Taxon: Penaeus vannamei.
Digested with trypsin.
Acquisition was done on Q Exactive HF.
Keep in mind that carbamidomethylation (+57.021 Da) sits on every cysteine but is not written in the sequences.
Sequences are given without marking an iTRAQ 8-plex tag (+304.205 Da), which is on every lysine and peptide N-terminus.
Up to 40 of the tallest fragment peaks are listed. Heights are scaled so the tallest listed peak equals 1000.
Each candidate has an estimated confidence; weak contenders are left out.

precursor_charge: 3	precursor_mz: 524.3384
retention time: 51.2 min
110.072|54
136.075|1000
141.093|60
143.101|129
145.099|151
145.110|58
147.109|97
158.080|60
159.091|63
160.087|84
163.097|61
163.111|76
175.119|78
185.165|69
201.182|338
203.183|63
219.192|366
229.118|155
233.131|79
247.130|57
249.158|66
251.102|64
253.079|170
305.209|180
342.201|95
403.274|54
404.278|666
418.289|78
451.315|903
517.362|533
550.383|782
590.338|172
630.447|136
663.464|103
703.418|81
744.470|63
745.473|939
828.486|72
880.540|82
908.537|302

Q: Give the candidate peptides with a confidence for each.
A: VIIDYIVK
Confidence in the match: confident

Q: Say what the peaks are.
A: imm Y (136.08), ID internal (229.12), tag ion (305.21), IID internal (342.20), b1 (404.28), y1 (451.32), b2 (517.36), y2 (550.38), b3 (630.45), y3 (663.46), b4 (745.47), a5 (880.54), b5 (908.54)

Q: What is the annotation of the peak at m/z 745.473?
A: It is b4 at m/z 745.473: the first 4 residues (VIID), charge 1+.

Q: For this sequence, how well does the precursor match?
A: The expected m/z is 524.3391, making the error -1.4 ppm.

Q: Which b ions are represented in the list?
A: b1, b2, b3, b4 and b5.

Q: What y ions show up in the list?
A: y1, y2 and y3.